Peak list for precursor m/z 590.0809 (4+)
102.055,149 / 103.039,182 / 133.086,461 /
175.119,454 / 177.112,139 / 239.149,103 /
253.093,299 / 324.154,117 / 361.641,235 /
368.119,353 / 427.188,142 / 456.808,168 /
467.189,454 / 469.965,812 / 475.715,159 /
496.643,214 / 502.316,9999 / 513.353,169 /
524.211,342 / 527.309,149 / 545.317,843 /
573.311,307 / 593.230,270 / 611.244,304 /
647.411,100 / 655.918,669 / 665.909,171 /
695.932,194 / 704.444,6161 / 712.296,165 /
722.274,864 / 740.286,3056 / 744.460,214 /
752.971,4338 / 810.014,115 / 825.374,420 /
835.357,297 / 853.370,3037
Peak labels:
ion	m/z
y1	175.12
y8²⁺	456.81
y9²⁺	513.35
y12²⁺	655.92
y13²⁺	704.44
y13³⁺	469.97
y14²⁺	752.97
y14³⁺	502.32
b2	253.09
b3	368.12
b4	467.19
b5	524.21
b6	611.24
b7	740.29
b8	853.37
b8²⁺	427.19
b9²⁺	475.72
y12-NH3²⁺	647.41
y13-NH3²⁺	695.93
y14-NH3²⁺	744.46
b6-H2O	593.23
b7-H2O	722.27
b7-H2O²⁺	361.64
b8-H2O	835.36
a8	825.37
internal PPE	324.15
Imm-E	102.06
Putative peptide: DHDVGSELPPEGVLGALLRVKR, 0.99
Molecular formula: C103H173N31O32
Calculated mass: 2356.2863 Da
Explained intensity: 92%
Protein match: ProSAAS (PCSK1N, Q9UHG2)
Protein positions: 223-244
Organism: Homo sapiens
Neutral mass: 2356.294 Da
Order not fixed by the main ion series: D1-H2, E11-V13, G15-K21

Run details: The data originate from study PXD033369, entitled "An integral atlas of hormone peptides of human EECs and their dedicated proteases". Sample species: Homo sapiens. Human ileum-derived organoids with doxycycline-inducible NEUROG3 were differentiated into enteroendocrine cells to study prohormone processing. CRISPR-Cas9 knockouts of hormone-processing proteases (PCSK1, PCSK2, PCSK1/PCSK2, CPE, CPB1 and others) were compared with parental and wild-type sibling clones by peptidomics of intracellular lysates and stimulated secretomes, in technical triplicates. Conditions of this sample: genotype: CPE knockout. The peptides were analyzed without enzymatic digestion. The instrument was Orbitrap Exploris 480.